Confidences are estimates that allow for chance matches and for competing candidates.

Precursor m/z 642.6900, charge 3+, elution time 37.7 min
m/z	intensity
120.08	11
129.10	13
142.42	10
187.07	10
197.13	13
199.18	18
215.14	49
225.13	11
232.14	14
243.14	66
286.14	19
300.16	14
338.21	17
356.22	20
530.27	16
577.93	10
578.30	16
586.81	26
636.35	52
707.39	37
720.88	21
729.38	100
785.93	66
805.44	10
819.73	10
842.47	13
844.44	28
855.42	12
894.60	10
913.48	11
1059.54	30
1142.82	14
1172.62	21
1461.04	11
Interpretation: ELLLGEVLNTHAQYLGR
Conf.: 99%
Modifications: none; Theoretical neutral mass: 1925.0371 Da; Precursor mass error: +5.8 ppm; Bond coverage: 9 of 16; Protein: Putative competence-damage inducible protein (cinA, A0A1M6B8G2); Neutral mass: 1925.048 Da
Peak identities: int(GE) at 187.07; a2 at 215.14; b2-H2O at 225.13; y2 at 232.14; b2 at 243.14; int(GEV) at 286.14; int(LGE) at 300.16; b3-H2O at 338.21; b3 at 356.22; y9^2 at 530.27; y10-NH3^2 at 578.30; y10^2 at 586.81; y5 at 636.35; y6 at 707.39; y13-NH3^2 at 720.88; y13^2 at 729.38; y14^2 at 785.93; y15^2 at 842.47; y7 at 844.44; y9 at 1059.54; y10 at 1172.62

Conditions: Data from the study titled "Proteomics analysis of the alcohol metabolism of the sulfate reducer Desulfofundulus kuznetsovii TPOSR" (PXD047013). In terms of species, the sample is from Desulfofundulus sp. TPOSR. Sample details: strain: TPOSR (DSM 110707); genome: GCF_011393055.1; material: cells; treatment: methanol (20 mM) as electron donor; time: mid-exponential phase. The peptides come from proteins digested with trypsin. Acquisition: HCD on Orbitrap Exploris 480.